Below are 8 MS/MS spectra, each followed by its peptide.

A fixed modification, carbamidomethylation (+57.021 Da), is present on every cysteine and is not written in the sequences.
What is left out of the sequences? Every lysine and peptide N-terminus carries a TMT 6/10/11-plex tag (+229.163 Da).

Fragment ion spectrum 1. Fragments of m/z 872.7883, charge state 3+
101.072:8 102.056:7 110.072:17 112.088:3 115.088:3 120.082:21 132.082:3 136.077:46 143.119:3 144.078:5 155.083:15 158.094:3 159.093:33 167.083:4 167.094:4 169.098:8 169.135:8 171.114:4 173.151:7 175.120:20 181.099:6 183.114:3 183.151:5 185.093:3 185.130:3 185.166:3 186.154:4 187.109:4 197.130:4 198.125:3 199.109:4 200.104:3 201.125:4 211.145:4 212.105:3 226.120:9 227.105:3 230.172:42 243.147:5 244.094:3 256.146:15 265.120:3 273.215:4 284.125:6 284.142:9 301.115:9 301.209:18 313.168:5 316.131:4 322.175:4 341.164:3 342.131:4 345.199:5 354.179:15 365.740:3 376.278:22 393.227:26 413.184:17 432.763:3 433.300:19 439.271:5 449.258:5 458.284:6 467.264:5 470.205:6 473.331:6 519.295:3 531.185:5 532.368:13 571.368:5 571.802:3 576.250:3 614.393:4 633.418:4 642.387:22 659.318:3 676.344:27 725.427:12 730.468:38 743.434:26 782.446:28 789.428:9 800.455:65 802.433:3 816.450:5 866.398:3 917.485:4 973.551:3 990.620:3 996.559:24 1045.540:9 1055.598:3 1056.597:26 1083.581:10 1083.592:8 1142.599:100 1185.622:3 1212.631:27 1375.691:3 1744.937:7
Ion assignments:
175.120 → y1
393.227 → y3
676.344 → y6
789.428 → y7
917.485 → y8
1045.540 → y10
1142.599 → y11
571.802 → y11(2+)
301.209 → b1
642.387 → b4
743.434 → b5
800.455 → b6
1083.581 → b8
1212.631 → b9
1375.691 → b10
158.094 → y1-17
659.318 → y6-17
725.427 → b5-18
782.446 → b6-18
273.215 → a1
614.393 → a4
1055.598 → a8
155.083 → int(GP)
169.098 → int(PA)
169.135 → int(VP-28)
183.151 → int(LP-28)
197.130 → int(VP)
200.104 → int(AQ)
211.145 → int(LP)
226.120 → int(PGA)
256.146 → int(PW-28)
284.125 → int(PAD)
284.142 → int(PW)
316.131 → int(WE)
341.164 → int(GPW)
354.179 → int(PGAQ)
413.184 → int(PWE)
467.264 → int(PGAQL)
470.205 → int(GPWE)
576.250 → int(PWEY)
101.072 → Q immonium
102.056 → E immonium
112.088 → R-17 immonium
120.082 → F immonium
136.077 → Y immonium
159.093 → W immonium
230.172 → tag ion
Proposed peptide: APMLTGPWEYVPGAQLPADFAR (confidence 99%)
Modified residues: only the fixed ones
Source protein: Carbohydrate-binding family V/XII (H16_A3358, Q0K6E4)
Measured neutral mass: 2615.343 Da

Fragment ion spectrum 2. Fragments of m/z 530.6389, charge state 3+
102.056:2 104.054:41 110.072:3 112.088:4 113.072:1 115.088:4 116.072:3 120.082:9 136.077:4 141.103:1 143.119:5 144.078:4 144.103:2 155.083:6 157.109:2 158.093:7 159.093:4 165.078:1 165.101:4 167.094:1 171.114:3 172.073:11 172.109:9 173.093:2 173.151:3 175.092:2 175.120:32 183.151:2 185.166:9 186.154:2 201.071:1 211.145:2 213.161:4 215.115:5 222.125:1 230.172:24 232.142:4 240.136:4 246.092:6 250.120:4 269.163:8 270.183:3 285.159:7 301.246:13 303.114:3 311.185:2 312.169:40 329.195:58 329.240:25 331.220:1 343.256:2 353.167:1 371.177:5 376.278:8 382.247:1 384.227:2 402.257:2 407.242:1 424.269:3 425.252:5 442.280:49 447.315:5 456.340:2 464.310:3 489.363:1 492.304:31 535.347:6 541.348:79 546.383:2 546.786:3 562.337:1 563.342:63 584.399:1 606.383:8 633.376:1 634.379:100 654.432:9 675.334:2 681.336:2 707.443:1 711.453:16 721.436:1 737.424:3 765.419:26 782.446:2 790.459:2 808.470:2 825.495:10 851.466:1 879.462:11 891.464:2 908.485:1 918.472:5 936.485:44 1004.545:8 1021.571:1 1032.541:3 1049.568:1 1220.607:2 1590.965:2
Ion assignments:
175.120 → y1
232.142 → y2
329.195 → y3
165.101 → y3(2+)
442.280 → y4
541.348 → y5
654.432 → y6
711.453 → y7
825.495 → y8
329.240 → b1
492.304 → b2
563.342 → b3
634.379 → b4
765.419 → b5
879.462 → b6
936.485 → b7
1049.568 → b8
157.109 → y1-18
158.093 → y1-17
215.115 → y2-17
311.185 → y3-18
312.169 → y3-17
424.269 → y4-18
425.252 → y4-17
808.470 → y8-17
918.472 → b7-18
1032.541 → b8-17
301.246 → a1
464.310 → a2
535.347 → a3
606.383 → a4
737.424 → a5
851.466 → a6
908.485 → a7
1021.571 → a8
143.119 → int(GL-28)
144.078 → int(NG-28)
155.083 → int(PG)
171.114 → int(GL)
172.073 → int(NG)
183.151 → int(LP-28)
185.166 → int(LV-28)
211.145 → int(LP)
213.161 → int(LV)
246.092 → int(MN)
270.183 → int(GLV)
285.159 → int(NGL)
303.114 → int(MNG)
384.227 → int(NGLV)
104.054 → M immonium
112.088 → R-17 immonium
136.077 → Y immonium
230.172 → tag ion
Proposed peptide: VYAAMNGLVLPGR (confidence 99%)
Modified residues: only the fixed ones
Source protein: Malic enzyme (NAD-binding) (maeA, Q0K6Z3)
Measured neutral mass: 1588.895 Da

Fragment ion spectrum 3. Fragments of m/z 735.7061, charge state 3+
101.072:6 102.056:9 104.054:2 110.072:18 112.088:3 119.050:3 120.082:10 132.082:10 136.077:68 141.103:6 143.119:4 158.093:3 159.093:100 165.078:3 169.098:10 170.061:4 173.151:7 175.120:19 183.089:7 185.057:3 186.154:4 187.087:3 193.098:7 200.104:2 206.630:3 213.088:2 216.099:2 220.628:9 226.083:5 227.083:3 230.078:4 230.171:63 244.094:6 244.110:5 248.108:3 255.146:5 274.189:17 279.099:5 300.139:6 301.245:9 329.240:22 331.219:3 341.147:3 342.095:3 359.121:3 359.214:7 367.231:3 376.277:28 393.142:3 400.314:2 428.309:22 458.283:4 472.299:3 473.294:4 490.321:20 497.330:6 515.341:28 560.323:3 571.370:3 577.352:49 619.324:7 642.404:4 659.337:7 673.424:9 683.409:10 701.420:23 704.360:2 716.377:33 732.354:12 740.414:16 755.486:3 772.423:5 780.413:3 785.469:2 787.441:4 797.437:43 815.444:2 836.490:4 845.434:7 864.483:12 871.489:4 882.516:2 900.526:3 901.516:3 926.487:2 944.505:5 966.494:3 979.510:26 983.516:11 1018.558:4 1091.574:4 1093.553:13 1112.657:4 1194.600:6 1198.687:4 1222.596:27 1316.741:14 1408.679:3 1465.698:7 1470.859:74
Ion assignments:
376.277 → y1
490.321 → y2
577.352 → y3
740.414 → y4
797.437 → y5
983.516 → y6
329.240 → b1
428.309 → b2
515.341 → b3
701.420 → b4
864.483 → b5
979.510 → b6
1093.553 → b7
1222.596 → b8
1408.679 → b9
1465.698 → b10
473.294 → y2-17
560.323 → y3-17
780.413 → y5-17
966.494 → y6-17
497.330 → b3-18
683.409 → b4-18
301.245 → a1
400.314 → a2
673.424 → a4
836.490 → a5
1194.600 → a8
216.099 → int(NE-28)
226.083 → int(NE-18)
230.078 → int(DN)
244.094 → int(NE)
244.110 → int(WG)
279.099 → int(YD)
359.121 → int(DNE)
393.142 → int(YDN)
102.056 → E immonium
136.077 → Y immonium
159.093 → W immonium
230.171 → tag ion
Proposed peptide: VVSWYDNEWGYSNK (confidence 99%)
Modified residues: only the fixed ones
Source protein: Glyceraldehyde-3-phosphate dehydrogenase (gapA, Q0K700)
Measured neutral mass: 2204.096 Da

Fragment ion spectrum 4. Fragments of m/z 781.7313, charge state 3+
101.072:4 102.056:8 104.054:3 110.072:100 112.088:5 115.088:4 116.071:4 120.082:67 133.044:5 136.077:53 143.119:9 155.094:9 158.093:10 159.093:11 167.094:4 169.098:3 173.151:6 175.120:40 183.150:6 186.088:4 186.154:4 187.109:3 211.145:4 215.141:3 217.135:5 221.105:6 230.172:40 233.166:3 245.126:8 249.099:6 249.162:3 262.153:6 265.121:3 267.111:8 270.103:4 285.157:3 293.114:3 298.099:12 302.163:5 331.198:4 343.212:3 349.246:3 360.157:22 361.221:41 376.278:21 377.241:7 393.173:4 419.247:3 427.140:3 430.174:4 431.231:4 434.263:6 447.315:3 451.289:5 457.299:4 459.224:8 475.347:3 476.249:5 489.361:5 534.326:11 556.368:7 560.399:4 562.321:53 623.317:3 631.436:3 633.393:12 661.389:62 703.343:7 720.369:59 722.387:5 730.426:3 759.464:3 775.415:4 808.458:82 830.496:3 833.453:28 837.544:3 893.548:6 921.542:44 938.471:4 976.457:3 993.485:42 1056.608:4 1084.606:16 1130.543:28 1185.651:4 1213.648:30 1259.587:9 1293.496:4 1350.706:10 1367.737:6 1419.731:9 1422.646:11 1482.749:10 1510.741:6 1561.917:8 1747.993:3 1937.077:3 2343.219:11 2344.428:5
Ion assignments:
175.120 → y1
262.153 → y2
361.221 → y3
476.249 → y4
623.317 → y5
720.369 → y6
833.453 → y7
993.485 → y8
1130.543 → y9
1259.587 → y10
1422.646 → y11
377.241 → b1
434.263 → b2
562.321 → b3
661.389 → b4
808.458 → b5
921.542 → b6
1084.606 → b7
1213.648 → b8
1350.706 → b9
1510.741 → b10
158.093 → y1-17
245.126 → y2-17
343.212 → y3-18
459.224 → y4-17
703.343 → y6-17
976.457 → y8-17
349.246 → a1
534.326 → a3
633.393 → a4
893.548 → a6
1056.608 → a7
1185.651 → a8
1482.749 → a10
169.098 → int(VS-18)
183.150 → int(LP-28)
186.088 → int(GQ)
187.109 → int(VS)
211.145 → int(LP)
249.099 → int(EH-18)
265.121 → int(YE-28)
267.111 → int(EH)
270.103 → int(HC-28)
285.157 → int(GQV)
293.114 → int(YE)
298.099 → int(HC)
360.157 → int(PFD)
427.140 → int(EHC)
430.174 → int(YEH)
101.072 → Q immonium
102.056 → E immonium
110.072 → H immonium
112.088 → R-17 immonium
120.082 → F immonium
133.044 → C(cam) immonium
136.077 → Y immonium
230.172 → tag ion
Proposed peptide: FGQVFIYEHCLPFDVSR (confidence 99%)
Modified residues: only the fixed ones
Source protein: MBL fold metallo-hydrolase (H16_B1545, Q0K0Z2)
Measured neutral mass: 2342.172 Da

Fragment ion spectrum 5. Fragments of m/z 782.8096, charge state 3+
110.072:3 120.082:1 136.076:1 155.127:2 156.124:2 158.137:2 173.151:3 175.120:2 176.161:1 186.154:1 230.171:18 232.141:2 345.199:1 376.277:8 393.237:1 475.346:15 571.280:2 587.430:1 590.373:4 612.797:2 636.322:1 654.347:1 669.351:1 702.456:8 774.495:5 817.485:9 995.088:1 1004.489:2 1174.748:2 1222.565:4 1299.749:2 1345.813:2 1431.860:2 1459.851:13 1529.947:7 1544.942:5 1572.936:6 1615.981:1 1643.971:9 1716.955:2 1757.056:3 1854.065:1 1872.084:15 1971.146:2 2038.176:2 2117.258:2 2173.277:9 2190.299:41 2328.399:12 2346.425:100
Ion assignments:
376.277 → y1
475.346 → y2
590.373 → y3
774.495 → y5
1529.947 → y10
587.430 → b1
702.456 → b2
817.485 → b3
1174.748 → b4
1345.813 → b6
1459.851 → b7
1572.936 → b8
1643.971 → b9
1757.056 → b10
1872.084 → b11
1971.146 → b12
1854.065 → b11-18
1431.860 → a7
1544.942 → a8
1615.981 → a9
2346.425 → parent
230.171 → tag ion
Proposed peptide: KDDKGNNIALDVK (confidence 99%)
Modified residues: only the fixed ones
Source protein: Co-chaperonin GroES (groES, Q0KDR8)
Measured neutral mass: 2345.407 Da

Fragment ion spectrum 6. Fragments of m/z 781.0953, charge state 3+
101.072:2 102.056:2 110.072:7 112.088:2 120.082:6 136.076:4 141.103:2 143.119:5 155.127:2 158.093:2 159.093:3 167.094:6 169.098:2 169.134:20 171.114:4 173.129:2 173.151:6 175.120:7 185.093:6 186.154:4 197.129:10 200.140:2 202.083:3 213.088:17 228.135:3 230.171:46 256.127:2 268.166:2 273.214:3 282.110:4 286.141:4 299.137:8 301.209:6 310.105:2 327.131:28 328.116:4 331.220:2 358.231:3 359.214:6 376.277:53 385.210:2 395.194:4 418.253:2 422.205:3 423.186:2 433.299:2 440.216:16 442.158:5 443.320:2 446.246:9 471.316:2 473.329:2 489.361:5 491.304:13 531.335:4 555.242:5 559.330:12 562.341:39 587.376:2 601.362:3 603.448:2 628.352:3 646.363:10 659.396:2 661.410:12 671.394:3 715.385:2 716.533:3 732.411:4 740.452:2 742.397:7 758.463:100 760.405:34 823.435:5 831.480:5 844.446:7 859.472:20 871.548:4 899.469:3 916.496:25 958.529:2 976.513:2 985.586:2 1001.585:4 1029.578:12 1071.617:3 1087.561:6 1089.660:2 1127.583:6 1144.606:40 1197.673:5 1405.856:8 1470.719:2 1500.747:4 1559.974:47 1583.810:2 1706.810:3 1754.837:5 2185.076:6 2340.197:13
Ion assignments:
376.277 → y1
491.304 → y2
562.341 → y3
661.410 → y4
758.463 → y5
871.548 → y6
985.586 → y7
1197.673 → y9
359.214 → b1
446.246 → b2
559.330 → b3
646.363 → b4
760.405 → b5
859.472 → b6
916.496 → b7
1029.578 → b8
1144.606 → b9
1470.719 → b12
1583.810 → b13
740.452 → y5-18
628.352 → b4-18
742.397 → b5-18
899.469 → b7-17
1127.583 → b9-17
331.220 → a1
418.253 → a2
531.335 → a3
732.411 → a5
831.480 → a6
1001.585 → a8
143.119 → int(GL-28)
169.134 → int(PV-28)
171.114 → int(GL)
185.093 → int(DP-28)
197.129 → int(PV)
200.140 → int(NL-28)
202.083 → int(SN)
213.088 → int(DP)
228.135 → int(NL)
268.166 → int(PVA)
286.141 → int(GLD)
327.131 → int(PDN)
328.116 → int(DPD)
385.210 → int(VGLD)
440.216 → int(PDNL)
442.158 → int(DPDN)
102.056 → E immonium
230.171 → tag ion
Proposed peptide: ESISNVGLDPDNLPVADK (confidence 99%)
Modified residues: only the fixed ones
Source protein: Nitronate monooxygenase (nppD, Q0KEX7)
Measured neutral mass: 2340.264 Da

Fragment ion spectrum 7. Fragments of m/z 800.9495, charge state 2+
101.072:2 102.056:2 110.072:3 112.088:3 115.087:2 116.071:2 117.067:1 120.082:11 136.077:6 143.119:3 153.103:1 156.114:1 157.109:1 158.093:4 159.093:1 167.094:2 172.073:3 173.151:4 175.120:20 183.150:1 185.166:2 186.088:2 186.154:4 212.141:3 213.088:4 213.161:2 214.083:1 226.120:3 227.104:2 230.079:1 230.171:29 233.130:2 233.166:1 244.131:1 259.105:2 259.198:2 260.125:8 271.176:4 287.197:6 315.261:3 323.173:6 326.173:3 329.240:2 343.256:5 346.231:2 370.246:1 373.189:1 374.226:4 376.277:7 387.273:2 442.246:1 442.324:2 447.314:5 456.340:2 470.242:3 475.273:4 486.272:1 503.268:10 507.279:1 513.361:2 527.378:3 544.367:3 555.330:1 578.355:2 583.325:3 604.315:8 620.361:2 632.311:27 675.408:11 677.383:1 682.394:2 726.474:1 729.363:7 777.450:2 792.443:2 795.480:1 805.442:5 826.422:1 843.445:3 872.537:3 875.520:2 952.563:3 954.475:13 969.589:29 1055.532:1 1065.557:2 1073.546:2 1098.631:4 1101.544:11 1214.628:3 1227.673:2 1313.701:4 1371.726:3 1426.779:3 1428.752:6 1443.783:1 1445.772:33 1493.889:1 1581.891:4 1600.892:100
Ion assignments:
175.120 → y1
387.273 → y3
872.537 → y7
969.589 → y8
1098.631 → y9
1227.673 → y10
374.226 → b2
503.268 → b3
632.311 → b4
729.363 → b5
826.422 → b6
954.475 → b7
1101.544 → b8
1214.628 → b9
1313.701 → b10
1426.779 → b11
157.109 → y1-18
158.093 → y1-17
271.176 → y2-17
370.246 → y3-17
952.563 → y8-17
259.198 → a1
346.231 → a2
475.273 → a3
604.315 → a4
1073.546 → a8
792.443 → parent-17(2+)
1600.892 → parent
323.173 → int(PPQ)
373.189 → int(PQF)
470.242 → int(PPQF)
486.272 → int(PQFI)
583.325 → int(PPQFI)
682.394 → int(PPQFIV)
101.072 → Q immonium
102.056 → E immonium
112.088 → R-17 immonium
120.082 → F immonium
230.171 → tag ion
Proposed peptide: GSEEPPQFIVLR (confidence 99%)
Modified residues: only the fixed ones
Source protein: Probable cytosol aminopeptidase (pepA, Q0K7F5)
Measured neutral mass: 1599.884 Da

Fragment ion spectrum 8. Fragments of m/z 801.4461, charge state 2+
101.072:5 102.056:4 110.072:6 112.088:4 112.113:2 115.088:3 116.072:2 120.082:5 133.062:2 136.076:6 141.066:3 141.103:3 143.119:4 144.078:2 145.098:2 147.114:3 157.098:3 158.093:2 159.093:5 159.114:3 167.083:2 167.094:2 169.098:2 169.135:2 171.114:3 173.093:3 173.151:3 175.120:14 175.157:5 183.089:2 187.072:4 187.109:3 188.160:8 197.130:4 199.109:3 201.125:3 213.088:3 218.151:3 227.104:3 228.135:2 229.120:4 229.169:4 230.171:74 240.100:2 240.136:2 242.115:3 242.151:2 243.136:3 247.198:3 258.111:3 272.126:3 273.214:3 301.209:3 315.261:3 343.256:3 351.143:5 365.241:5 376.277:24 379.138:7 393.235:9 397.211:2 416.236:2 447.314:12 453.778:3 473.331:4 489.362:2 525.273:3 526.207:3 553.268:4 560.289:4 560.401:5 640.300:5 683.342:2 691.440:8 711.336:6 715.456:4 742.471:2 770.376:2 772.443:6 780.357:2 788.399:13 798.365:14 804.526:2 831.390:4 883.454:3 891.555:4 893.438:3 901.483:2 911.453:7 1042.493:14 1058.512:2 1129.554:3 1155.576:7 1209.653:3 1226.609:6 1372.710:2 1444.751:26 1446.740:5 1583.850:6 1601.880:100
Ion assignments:
376.277 → y1
447.314 → y2
560.401 → y3
691.440 → y4
804.526 → y5
891.555 → y6
1209.653 → y9
393.235 → b1
553.268 → b2
640.300 → b3
711.336 → b4
798.365 → b5
911.453 → b6
1042.493 → b7
1155.576 → b8
1226.609 → b9
780.357 → b5-18
893.438 → b6-18
365.241 → a1
525.273 → a2
683.342 → a4
770.376 → a5
883.454 → a6
1601.880 → parent
136.076 → Y immonium
230.171 → tag ion
Proposed peptide: YCSASIMLAK (confidence 99%)
Modified residues: only the fixed ones
Source protein: OsmC family protein (H16_A0481, Q0KEE0)
Measured neutral mass: 1600.878 Da

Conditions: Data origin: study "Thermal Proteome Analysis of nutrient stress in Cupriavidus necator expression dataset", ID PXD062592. Sample organism: Cupriavidus necator H16. Cleaved with trypsin. Instrument = Q Exactive. Peaks come from MaxQuant's processed lists, in which most multiply charged fragments are given as 1+.